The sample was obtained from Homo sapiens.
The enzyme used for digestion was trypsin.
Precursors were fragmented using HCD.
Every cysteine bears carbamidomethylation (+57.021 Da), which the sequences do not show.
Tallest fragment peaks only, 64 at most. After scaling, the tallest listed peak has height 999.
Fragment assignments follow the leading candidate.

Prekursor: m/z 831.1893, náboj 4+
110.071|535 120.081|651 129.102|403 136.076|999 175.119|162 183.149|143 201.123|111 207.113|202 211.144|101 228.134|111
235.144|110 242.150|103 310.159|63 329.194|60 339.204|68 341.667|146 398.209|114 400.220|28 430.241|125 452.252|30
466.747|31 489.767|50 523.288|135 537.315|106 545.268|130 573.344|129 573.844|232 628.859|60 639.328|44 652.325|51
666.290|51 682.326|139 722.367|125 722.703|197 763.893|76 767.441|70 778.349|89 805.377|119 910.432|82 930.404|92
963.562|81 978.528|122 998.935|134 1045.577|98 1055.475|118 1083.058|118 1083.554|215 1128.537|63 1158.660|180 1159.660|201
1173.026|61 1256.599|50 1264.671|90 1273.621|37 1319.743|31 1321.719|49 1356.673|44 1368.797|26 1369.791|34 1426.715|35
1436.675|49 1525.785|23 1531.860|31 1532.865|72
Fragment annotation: imm H = 110.071 | imm F = 120.081 | imm Y = 136.076 | y1 = 175.119 | internal-IP-CO = 183.149 | y4-NH3 2+ = 207.113 | internal-IP = 211.144 | internal-QV = 228.134 | y3 = 329.194 | y6 2+ = 341.667 | y7 2+ = 398.209 | y4 = 430.241 | b7 2+ = 466.747 | b8 2+ = 523.288 | y5 = 545.268 | internal-PIYHQ = 639.328 | y6 = 682.326 | y8 = 910.432 | b8 = 1045.577 | y10 = 1128.537 | b9 = 1158.660 | b9 iso1 = 1159.660 | y11 = 1256.599 | b11 = 1368.797 | b11 iso1 = 1369.791 | y13 = 1426.715 | y14 = 1525.785 | b12 = 1531.860
Shortlist:
#1 LKEREEFLIPIYHQVAVQFADLHDTPGR (confidence 99%)
Mods: none
Calculated mass: 3320.7306 Da